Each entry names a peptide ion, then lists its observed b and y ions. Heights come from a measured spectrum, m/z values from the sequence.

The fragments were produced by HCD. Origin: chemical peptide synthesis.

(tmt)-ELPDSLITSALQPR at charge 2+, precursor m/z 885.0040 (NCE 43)
175.1190 / 7 y1
272.1717 / 17 y2
359.2128 / 100 b1
400.2303 / 4 y3
472.2969 / 24 b2
513.3143 / 3 y4
569.3496 / 1 b3
584.3515 / 4 y5
671.3835 / 4 y6
684.3766 / 13 b4
771.4086 / 13 b5
772.4312 / 7 y7
884.4927 / 15 b6
885.5153 / 9 y8
997.5767 / 3 b7
998.5993 / 3 y9
1085.6313 / 15 y10
1200.6583 / 2 y11
1297.7111 / 10 y12
1410.7952 / 2 y13

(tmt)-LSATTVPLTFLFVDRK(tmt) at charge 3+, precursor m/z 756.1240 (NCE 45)
266.6920 / 27 y2^2
324.2055 / 6 y3^2
343.2543 / 56 b1
373.7397 / 1 y4^2
376.2757 / 55 y1
430.2863 / 44 b2
501.3234 / 41 b3
503.8160 / 2 y6^2
532.3768 / 49 y2
602.3711 / 64 b4
627.8740 / 3 y8^2
647.4038 / 11 y3
684.4161 / 5 y9^2
703.4188 / 100 b5
732.9424 / 11 y10^2
746.4722 / 6 y4
782.4766 / 2 y11^2
802.4872 / 59 b6
893.5406 / 13 y5
1006.6247 / 13 y6
1012.6240 / 5 b8
1113.6716 / 3 b9
1153.6931 / 10 y7
1254.7407 / 12 y8
1367.8248 / 6 y9
1464.8776 / 39 y10
1563.9460 / 4 y11

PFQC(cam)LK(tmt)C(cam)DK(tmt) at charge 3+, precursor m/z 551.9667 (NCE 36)
245.1284 / 31 b2
373.1870 / 13 b3
376.2757 / 100 y1
491.3027 / 15 y2
502.2834 / 20 b6^2
504.7993 / 54 y4^2
561.3413 / 46 y5^2
641.3566 / 98 y6^2
651.3333 / 35 y3
705.3859 / 77 y7^2
778.9201 / 67 y8^2

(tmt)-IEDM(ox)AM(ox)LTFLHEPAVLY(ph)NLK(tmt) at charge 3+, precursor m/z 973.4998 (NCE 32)
343.2543 / 7 b1
376.2757 / 22 y1
472.2969 / 5 b2
489.3598 / 9 y2
529.7961 / 3 y6^2
587.3238 / 16 b3
603.4027 / 13 y3
613.8410 / 20 y8^2
678.3623 / 2 y9^2
734.3592 / 2 b4
746.8918 / 24 y10^2
782.3911 / 26 b11^2
803.4338 / 5 y11^2
805.3963 / 7 b5
846.4324 / 21 y4
846.9124 / 50 b12^2
876.9680 / 3 y12^2
895.4387 / 3 b13^2
927.4918 / 1 y13^2
959.5165 / 27 y5
980.4915 / 5 b15^2
1037.0336 / 1 b16^2
1058.5848 / 14 y6
1065.5157 / 4 b7
1129.6219 / 8 y7
1166.5635 / 6 b8
1226.6747 / 100 y8
1313.6318 / 7 b9
1355.7173 / 8 y9
1426.7159 / 12 b10
1492.7762 / 7 y10
1563.7749 / 2 b11
1605.8604 / 2 y11

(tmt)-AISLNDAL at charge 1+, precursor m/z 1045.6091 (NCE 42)
301.2073 / 100 b1
414.2914 / 36 b2
501.3234 / 27 b3
614.4075 / 2 b4
728.4504 / 2 b5
843.4774 / 3 b6

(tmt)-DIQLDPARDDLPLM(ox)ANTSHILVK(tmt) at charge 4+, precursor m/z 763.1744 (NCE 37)
345.1971 / 11 b1
376.2757 / 45 y1
419.7892 / 14 y5^2
458.2812 / 7 b2
463.3052 / 5 y6^2
475.3441 / 43 y2
513.8291 / 2 y7^2
569.8245 / 2 b8^2
570.8505 / 1 y8^2
586.3398 / 9 b3
588.4282 / 100 y3
606.3691 / 4 y9^2
627.3380 / 3 b9^2
679.8868 / 2 y10^2
684.8515 / 27 b10^2
699.4238 / 5 b4
701.5123 / 48 y4
741.3935 / 40 b11^2
746.0822 / 19 y18^3
783.7284 / 7 b19^3
784.9552 / 2 y12^2
789.9199 / 4 b12^2
814.4508 / 100 b5
821.4231 / 3 b20^3
838.5712 / 12 y5
846.4619 / 20 b13^2
919.9796 / 8 b14^2
925.6032 / 6 y6
955.4982 / 5 b15^2
1012.5197 / 4 b16^2
1026.6509 / 2 y7
1063.0435 / 2 b17^2
1106.5594 / 5 b18^2

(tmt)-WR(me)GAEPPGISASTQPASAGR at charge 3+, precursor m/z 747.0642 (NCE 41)
175.1190 / 26 y1
232.1404 / 9 y2
279.6534 / 5 y6^2
293.6868 / 5 b2^2
303.1775 / 13 y3
322.1975 / 5 b3^2
357.7161 / 5 b4^2
390.2096 / 18 y4
416.2495 / 9 b1
422.2374 / 50 b5^2
461.2467 / 20 y5
470.7637 / 71 b6^2
519.2901 / 7 b7^2
547.8008 / 43 b8^2
558.2994 / 100 y6
586.3663 / 4 b2
604.3429 / 12 b9^2
647.8589 / 8 b10^2
683.3774 / 6 b11^2
714.4249 / 5 b4
787.4057 / 22 y8
843.4675 / 40 b5
874.4377 / 23 y9
940.5202 / 3 b6
945.4749 / 12 y10
1032.5068 / 27 y11
1094.5945 / 14 b8
1202.6124 / 7 y13
1299.6652 / 7 y14

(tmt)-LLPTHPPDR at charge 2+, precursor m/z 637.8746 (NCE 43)
175.1190 / 60 y1
343.2543 / 100 b1
387.1987 / 7 y3
396.2525 / 3 b5^2
456.3383 / 60 b2
484.2514 / 45 y4
553.3911 / 3 b3
621.3104 / 7 y5
654.4388 / 21 b4
722.3580 / 3 y6
791.4977 / 5 b5
819.4108 / 19 y7
932.4948 / 7 y8

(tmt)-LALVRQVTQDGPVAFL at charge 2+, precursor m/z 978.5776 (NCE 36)
279.1703 / 8 y2
343.2543 / 16 b1
414.2914 / 10 b2
527.3754 / 9 b3
546.3286 / 1 y5
555.8635 / 2 b8^2
603.3501 / 1 y6
619.8928 / 6 b9^2
626.4438 / 5 b4
677.4062 / 100 b10^2
705.9169 / 46 b11^2
754.4434 / 34 b12^2
782.5450 / 3 b5
803.9775 / 61 b13^2
839.4961 / 42 b14^2
910.6036 / 1 b6
913.0303 / 9 b15^2
1009.6720 / 5 b7
1110.7196 / 4 b8
1238.7782 / 4 b9
1330.7114 / 2 y12
1353.8052 / 18 b10
1410.8267 / 13 b11
1429.7798 / 2 y13
1542.8639 / 2 y14
1606.9478 / 3 b13
1613.9010 / 3 y15
1677.9849 / 2 b14

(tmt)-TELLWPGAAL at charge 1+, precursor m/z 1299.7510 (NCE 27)
331.2179 / 1 b1
428.2504 / 9 y5
460.2605 / 6 b2
573.3445 / 13 b3
614.3297 / 8 y6
686.4286 / 58 b4
872.5079 / 100 b5
969.5607 / 3 b6
1026.5822 / 3 b7
1097.6193 / 10 b8
1168.6564 / 8 b9

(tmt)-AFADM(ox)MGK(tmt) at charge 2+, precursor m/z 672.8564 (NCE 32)
301.2073 / 54 b1
376.2757 / 19 y1
433.2972 / 27 y2
448.2757 / 35 b2
519.3129 / 23 b3
564.3377 / 19 y3
634.3398 / 100 b4
711.3731 / 23 y4
781.3752 / 8 b5
826.4000 / 12 y5
897.4371 / 12 y6
912.4156 / 4 b6
1044.5056 / 15 y7

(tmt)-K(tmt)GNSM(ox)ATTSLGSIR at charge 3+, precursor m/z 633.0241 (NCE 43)
175.1190 / 100 y1
288.2030 / 12 y2
294.2177 / 10 b1^2
322.7284 / 13 b2^2
375.2350 / 6 y3
379.7499 / 41 b3^2
423.2659 / 53 b4^2
432.2565 / 20 y4
496.7836 / 11 b5^2
532.3022 / 5 b6^2
545.3406 / 17 y5
582.8260 / 6 b7^2
587.4281 / 4 b1
632.3726 / 31 y6
676.8658 / 3 b9^2
733.4203 / 32 y7
758.4925 / 3 b3
761.9186 / 2 b11^2
834.4680 / 16 y8
905.5051 / 21 y9

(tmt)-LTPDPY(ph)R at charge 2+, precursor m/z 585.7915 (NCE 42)
175.1190 / 28 y1
343.2543 / 23 b1
418.1486 / 2 y2
444.3019 / 19 b2
515.2014 / 100 y3
656.3817 / 33 b4
727.2811 / 4 y5
828.3287 / 2 y6